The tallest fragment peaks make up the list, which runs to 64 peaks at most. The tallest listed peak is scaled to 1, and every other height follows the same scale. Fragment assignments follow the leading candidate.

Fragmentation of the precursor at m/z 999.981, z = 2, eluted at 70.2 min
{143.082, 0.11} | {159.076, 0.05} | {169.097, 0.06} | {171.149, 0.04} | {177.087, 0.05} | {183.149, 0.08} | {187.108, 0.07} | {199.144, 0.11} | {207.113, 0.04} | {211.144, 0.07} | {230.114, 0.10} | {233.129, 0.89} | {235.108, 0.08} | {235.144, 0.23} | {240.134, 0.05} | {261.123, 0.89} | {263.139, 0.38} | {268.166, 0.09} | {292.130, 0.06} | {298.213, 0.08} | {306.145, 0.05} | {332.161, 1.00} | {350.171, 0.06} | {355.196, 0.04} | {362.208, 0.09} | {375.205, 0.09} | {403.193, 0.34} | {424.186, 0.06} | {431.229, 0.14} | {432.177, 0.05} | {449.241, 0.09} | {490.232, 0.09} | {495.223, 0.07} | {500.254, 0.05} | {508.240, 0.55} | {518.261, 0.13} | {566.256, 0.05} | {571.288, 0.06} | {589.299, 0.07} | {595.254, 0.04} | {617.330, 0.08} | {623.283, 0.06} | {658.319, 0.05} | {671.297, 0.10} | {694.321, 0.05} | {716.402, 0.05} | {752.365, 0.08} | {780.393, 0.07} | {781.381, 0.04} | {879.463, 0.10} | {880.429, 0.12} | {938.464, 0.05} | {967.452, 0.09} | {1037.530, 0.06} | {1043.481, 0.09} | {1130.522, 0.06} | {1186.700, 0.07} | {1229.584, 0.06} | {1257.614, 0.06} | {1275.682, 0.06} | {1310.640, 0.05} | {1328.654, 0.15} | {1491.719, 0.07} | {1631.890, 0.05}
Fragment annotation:
- y2 +AS, 177.09
- y5 +PYA, 508.24
- b2 +VY, 263.14
- b3 +V, 362.21
- b4 +S, 449.24
- b7 +PLG, 716.40
- b8 +Y, 879.46
- b10 +SA, 1037.53
- b12 +YG, 1257.61
- b13 +A, 1328.65
- b14 +Y, 1491.72
- y2-H2O, 159.08
- y3-H2O, 230.11
- y5-H2O, 490.23
- b4-H2O, 431.23
- b13-H2O, 1310.64
- a2, 235.14
- internal-PLG, 268.17
- internal-AYG, 292.13
- internal-YAA, 306.15
- internal-AYP, 332.16
- internal-YVS, 350.17
- internal-SPLG, 355.20
- internal-YPY, 424.19
- internal-AYPY, 495.22
- internal-PLGYS, 518.26
- internal-PLGYSA, 589.30
Leading candidate: VYVSPLGYSAYGAYPYAAS, 0.99
PTMs: none
Calculated mass: 1997.9411 Da
Matched intensity: 47%
Cleavages seen: 10 of 18
Source protein: Uncharacterized protein (HERILL_LOCUS4050, A0A7R8UHV2)
Position in protein: 17-35
Precursor neutral mass: 1997.947 Da
Order not fixed by the main ion series: V1-Y2, P5-G7, S9-A10, Y11-G12, P15-A17, A18-S19

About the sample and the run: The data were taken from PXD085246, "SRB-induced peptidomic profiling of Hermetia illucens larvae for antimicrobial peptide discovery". The sample originates from Hermetia illucens. Recorded for this sample: material: whole larvae; time: fifth-instar larvae, 24 h after challenge; treatment: untreated control; extract: 8 M urea lysate, ultrafiltration filtrate (peptides). Protease: none. For these measurements the instrument was Q Exactive HF-X and fragmentation was done by HCD.